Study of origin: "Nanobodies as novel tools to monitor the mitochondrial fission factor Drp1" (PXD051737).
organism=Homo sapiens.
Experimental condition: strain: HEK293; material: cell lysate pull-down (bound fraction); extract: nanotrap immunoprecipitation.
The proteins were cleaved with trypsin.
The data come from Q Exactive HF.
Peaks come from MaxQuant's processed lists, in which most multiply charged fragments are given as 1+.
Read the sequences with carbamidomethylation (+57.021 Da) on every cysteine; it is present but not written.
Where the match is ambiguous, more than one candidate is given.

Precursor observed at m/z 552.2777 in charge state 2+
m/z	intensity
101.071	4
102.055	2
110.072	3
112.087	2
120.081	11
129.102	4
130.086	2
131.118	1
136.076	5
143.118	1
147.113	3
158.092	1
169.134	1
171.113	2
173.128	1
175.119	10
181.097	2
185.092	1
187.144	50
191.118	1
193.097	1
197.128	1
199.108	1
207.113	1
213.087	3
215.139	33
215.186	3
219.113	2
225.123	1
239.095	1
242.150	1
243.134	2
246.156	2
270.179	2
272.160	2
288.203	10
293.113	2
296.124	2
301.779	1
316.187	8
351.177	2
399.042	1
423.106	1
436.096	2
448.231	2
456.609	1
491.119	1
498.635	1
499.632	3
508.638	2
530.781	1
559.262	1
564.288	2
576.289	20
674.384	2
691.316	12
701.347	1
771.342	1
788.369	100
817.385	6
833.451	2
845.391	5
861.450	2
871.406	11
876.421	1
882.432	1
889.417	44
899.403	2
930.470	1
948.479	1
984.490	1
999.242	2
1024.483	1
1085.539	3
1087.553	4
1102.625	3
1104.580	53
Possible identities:
- TLTPDQW(ox)AR (0.90)
Monoisotopic mass: 1102.5407 Da
Explained intensity: 64%
Cleavages seen: 7 of 8
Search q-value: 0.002
From protein: BolA-like protein 2 (BOLA2, Q9H3K6)
Organism: Homo sapiens
Measured neutral mass: 1102.541 Da
Order not fixed by the main ion series: T1-L2
Matched peaks:
mz,ion
788.369,y6
187.144,a2
889.417,y7
215.139,b2
576.289,y4
691.316,y5
871.406,y7-18
175.119,y1
316.187,b3
101.071,Q immonium
213.087,internal PD
246.156,y2
448.231,y3
171.113,internal TP-28
112.087,R-17 immonium
181.097,internal TP-18
559.262,y4-17
199.108,internal TP
984.490,y8-18
197.128,b2-18
185.092,internal PD-28
158.092,y1-17
771.342,y6-17